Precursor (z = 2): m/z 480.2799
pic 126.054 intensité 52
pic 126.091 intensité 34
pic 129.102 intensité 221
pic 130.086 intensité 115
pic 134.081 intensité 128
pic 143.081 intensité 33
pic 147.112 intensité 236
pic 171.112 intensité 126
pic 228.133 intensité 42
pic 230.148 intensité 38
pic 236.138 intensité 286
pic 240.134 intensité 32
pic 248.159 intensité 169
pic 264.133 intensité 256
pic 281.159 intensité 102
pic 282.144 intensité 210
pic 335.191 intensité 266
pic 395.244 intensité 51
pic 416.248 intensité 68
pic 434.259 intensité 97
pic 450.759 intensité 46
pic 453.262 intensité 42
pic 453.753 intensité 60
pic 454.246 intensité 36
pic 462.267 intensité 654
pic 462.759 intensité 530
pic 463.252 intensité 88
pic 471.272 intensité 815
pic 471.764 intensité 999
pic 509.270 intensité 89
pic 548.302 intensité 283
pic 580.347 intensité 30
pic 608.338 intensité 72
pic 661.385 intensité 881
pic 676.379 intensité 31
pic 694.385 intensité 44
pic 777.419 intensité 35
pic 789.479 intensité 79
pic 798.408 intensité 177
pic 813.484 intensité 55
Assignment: [+42.0106]-QKLNVSTK, 99%
Molecular formula: C41H74N12O14
Theoretical neutral mass: 958.5447 Da
Precursor error: +0.5 ppm
From protein: Myosin-11 (MYH11, P35749)
Observed mass: 958.545 Da
Stretches of unproven order: none
Peak assignments: 129.102 -> y1-H2O, 130.086 -> y1-NH3, 143.081 -> a1, 147.112 -> y1, 228.133 -> internal LN, 230.148 -> y2-H2O, 248.159 -> y2, 281.159 -> b2-H2O, 282.144 -> b2-NH3, 335.191 -> y3, 395.244 -> y7++, 416.248 -> y4-H2O, 434.259 -> y4, 471.272 -> precursor-H2O++, 471.764 -> precursor-NH3++, 509.270 -> b4-NH3, 548.302 -> y5, 608.338 -> b5-NH3, 661.385 -> y6, 694.385 -> b6-H2O, 789.479 -> y7

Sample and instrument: The sample derives from Homo sapiens. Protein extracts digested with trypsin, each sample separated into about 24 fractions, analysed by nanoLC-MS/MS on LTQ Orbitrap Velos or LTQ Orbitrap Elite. Cleavage enzyme: trypsin. Dissociation method: HCD.